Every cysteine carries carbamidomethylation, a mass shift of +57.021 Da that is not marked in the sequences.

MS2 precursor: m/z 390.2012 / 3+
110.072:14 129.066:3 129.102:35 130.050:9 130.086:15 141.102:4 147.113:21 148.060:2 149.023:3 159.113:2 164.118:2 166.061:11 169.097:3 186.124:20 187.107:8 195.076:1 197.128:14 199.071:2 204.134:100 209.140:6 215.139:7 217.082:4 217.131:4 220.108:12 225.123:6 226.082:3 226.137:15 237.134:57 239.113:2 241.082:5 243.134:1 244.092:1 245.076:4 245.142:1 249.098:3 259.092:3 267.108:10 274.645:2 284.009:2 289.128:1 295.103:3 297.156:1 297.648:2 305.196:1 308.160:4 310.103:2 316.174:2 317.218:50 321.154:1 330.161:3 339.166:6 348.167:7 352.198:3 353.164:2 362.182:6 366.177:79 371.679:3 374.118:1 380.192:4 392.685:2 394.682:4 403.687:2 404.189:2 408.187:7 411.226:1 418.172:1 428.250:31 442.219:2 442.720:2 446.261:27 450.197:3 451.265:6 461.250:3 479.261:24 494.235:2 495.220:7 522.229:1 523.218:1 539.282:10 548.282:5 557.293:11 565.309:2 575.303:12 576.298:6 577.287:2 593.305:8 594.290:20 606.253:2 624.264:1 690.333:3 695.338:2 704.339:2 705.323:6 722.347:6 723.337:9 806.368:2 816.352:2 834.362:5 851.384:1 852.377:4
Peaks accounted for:
m/z 147.113: y1 +K
m/z 204.134: y2 +G
m/z 317.218: y3 +I
m/z 159.113: y3²⁺
m/z 446.261: y4 +E
m/z 575.303: y5 +E
m/z 690.333: y6 +N(deam)
m/z 237.134: b2 +VH
m/z 366.177: b3 +E
m/z 479.261: b4 +L
m/z 594.290: b5 +N(deam)
m/z 297.648: b5²⁺
m/z 723.337: b6 +E
m/z 852.377: b7 +E
m/z 129.102: y1-H2O
m/z 130.086: y1-NH3
m/z 186.124: y2-H2O
m/z 187.107: y2-NH3
m/z 428.250: y4-H2O
m/z 557.293: y5-H2O
m/z 348.167: b3-H2O
m/z 461.250: b4-H2O
m/z 705.323: b6-H2O
m/z 353.164: b6-H2O²⁺
m/z 834.362: b7-H2O
m/z 418.172: b7-NH3²⁺
m/z 209.140: a2
m/z 451.265: a4
m/z 695.338: a6
m/z 215.139: internal EL-CO
m/z 217.082: internal N(deam)E-CO
m/z 225.123: internal EL-H2O
m/z 239.113: internal HE-CO
m/z 241.082: internal EE-H2O
m/z 243.134: internal EL
m/z 245.076: internal N(deam)E
m/z 249.098: internal HE-H2O
m/z 259.092: internal EE
m/z 267.108: internal HE
m/z 362.182: internal HEL-H2O
m/z 374.118: internal N(deam)EE
m/z 380.192: internal HEL
m/z 495.220: internal HELN(deam)
m/z 110.072: imm. H
Proposed peptide: VHELN(deam)EEIGK (almost certain)
Mods: deamidation on N5 | Elemental formula: C50H81N13O19 | Theoretical neutral mass: 1167.5772 Da | Error: +3.9 ppm | Matched intensity: 76% | Bond coverage: 8 of 9 | Observed mass: 1167.582 Da

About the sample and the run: The sample was prepared from Homo sapiens. The proteins had been digested by trypsin. These are HCD spectra.